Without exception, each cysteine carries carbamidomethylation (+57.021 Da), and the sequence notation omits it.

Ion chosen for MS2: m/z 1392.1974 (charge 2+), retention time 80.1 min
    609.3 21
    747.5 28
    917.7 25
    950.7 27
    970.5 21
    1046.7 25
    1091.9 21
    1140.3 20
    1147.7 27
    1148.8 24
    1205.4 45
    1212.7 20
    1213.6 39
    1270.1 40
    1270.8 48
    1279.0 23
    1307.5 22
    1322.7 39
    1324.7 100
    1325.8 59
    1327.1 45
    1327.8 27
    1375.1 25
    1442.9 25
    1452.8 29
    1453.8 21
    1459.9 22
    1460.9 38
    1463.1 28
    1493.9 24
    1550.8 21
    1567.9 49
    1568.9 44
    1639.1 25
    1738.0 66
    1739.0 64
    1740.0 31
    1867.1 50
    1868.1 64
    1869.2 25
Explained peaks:
747.5 → y7+
917.7 → y9+
1046.7 → y10+
1459.9 → y14+
1205.4 → y23++
1279.0 → y24++
609.3 → b5+
1324.7 → b12+
1452.8 → b13+
1567.9 → b14+
1639.1 → b15+
1738.0 → b16+
1867.1 → b17+
1442.9 → y14-NH3+
1550.8 → b14-NH3+
1147.7 → b22++ or y22-H2O++
1325.8 → b12+ iso1
1453.8 → b13+ iso1
1568.9 → b14+ iso1
1739.0 → b16+ iso1
1868.1 → b17+ iso1
Proposed sequence: NIFPHPSMSEAIKDAVEGIAGEMINI
Confidence in the match: high
Could also be: none in contention
PTMs: none; Intensity explained: 60%; Bond coverage: 10 of 25; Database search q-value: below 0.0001; Order taken from the database: N1-I2, P4-H5, P6-I12, G18-I19, A20-I26

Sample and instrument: The sample derives from Cutibacterium granulosum DSM 20700. Peptides were generated by digestion with trypsin. Instrument: Orbitrap Fusion Lumos (fragmentation by CID). MS2 resolution: low (0.5 m/z tolerance).